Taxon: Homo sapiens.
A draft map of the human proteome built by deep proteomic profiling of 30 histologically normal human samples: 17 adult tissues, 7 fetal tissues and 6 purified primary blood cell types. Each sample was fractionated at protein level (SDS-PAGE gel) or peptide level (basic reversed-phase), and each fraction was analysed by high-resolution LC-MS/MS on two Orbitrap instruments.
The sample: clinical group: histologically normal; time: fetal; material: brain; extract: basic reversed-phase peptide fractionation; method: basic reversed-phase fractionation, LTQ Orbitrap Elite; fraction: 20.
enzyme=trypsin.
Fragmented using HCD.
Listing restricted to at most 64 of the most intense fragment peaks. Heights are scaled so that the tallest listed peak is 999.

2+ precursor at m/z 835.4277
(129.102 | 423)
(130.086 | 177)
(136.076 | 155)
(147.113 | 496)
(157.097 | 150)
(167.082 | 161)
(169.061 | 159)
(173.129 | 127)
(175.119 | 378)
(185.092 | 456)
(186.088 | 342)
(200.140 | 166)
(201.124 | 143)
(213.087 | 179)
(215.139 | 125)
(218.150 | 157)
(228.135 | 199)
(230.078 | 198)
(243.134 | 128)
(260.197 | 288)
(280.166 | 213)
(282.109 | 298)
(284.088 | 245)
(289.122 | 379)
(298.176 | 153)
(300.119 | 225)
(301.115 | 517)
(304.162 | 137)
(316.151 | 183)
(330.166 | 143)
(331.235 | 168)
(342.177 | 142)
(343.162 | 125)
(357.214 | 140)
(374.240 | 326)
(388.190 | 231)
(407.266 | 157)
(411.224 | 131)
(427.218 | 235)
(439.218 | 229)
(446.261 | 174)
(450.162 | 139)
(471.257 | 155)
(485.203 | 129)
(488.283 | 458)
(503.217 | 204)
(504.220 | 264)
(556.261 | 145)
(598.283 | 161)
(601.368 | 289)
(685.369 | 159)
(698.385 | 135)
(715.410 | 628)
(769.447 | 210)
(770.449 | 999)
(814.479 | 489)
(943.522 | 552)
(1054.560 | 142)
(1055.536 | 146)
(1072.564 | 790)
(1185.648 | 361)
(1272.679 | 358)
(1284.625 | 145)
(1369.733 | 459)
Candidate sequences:
1. ANDPSLQ[+0.9840]EVNLNNIK [near certain]
Modifications: deamidation on Q7; Monoisotopic mass: 1668.8319 Da; Error: +5.4 ppm; Matched intensity: 73%; Source protein: Tropomodulin-2 (TMOD2, Q9NZR1); Position in protein: 194-208; Observed mass: 1668.841 Da; Residues the ladder does not order: A1-N2
Peak assignments: 129.102 y1-H2O | 130.086 y1-NH3 | 147.113 y1 | 157.097 internal PS-CO | 167.082 internal PS-H2O | 169.061 b2-NH3 | 173.129 internal SL-CO | 185.092 internal PS | 186.088 b2 | 200.140 internal NL-CO | 201.124 internal SL | 213.087 internal DP | 215.139 internal LQ[+0.9840]-CO | 228.135 internal NL | 230.078 internal ND | 243.134 internal LQ[+0.9840] | 260.197 y2 | 280.166 internal PSL-H2O | 282.109 internal DPS-H2O | 284.088 b3-NH3 | 298.176 internal PSL | 300.119 internal DPS | 301.115 b3 | 330.166 internal SLQ[+0.9840] | 342.177 internal NLN | 343.162 internal EVN | 357.214 y3-NH3 | 374.240 y3 | 427.218 internal PSLQ[+0.9840] | 471.257 y4-NH3 | 485.203 b5 | 488.283 y4 | 556.261 internal PSLQ[+0.9840]E | 598.283 b6 | 601.368 y5 | 685.369 y12++ | 698.385 y6-NH3 | 715.410 y6 | 814.479 y7 | 943.522 y8 | 1054.560 y9-H2O | 1055.536 y9-NH3 | 1072.564 y9 | 1185.648 y10 | 1272.679 y11 | 1369.733 y12